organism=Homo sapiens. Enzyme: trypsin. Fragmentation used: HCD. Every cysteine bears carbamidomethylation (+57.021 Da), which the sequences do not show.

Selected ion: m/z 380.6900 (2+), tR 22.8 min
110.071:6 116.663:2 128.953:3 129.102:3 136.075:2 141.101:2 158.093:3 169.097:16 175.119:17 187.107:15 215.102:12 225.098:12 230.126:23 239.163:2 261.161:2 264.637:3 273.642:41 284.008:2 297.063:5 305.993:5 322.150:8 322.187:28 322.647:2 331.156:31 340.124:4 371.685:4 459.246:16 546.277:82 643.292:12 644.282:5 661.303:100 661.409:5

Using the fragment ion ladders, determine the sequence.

In neutral form, the 2+ precursor at m/z 380.6900 has a mass of 759.365 Da.

The y series goes from the C-terminus, and its starting value is water plus a proton (19.018):
y1 175.119: +156.101 = R
y2 322.187: +147.068 = F
y3 459.246: +137.059 = H
y4 546.277: +87.031 = S
y5 661.303: +115.026 = D
Intact peptide (MH+) less the final y ion: 99.07 = V

The sequence assigned to this spectrum is VDSHFR, and its computed mass is 759.366 Da.

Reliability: very strong, 99%
Peak identities: 661.30 y5+; 546.28 y4+; 273.64 y4++; 331.16 y5++; 322.19 y2+; 175.12 y1+; 459.25 y3+; 187.11 a2+; 643.29 y5-H2O+; 215.10 b2+; 225.10 int(SH); 322.15 y5-H2O++; 110.07 immonium H; 644.28 y5-NH3+; 371.69 p-H2O++; 340.12 int(DSH); 264.64 y4-H2O++; 158.09 y1-NH3+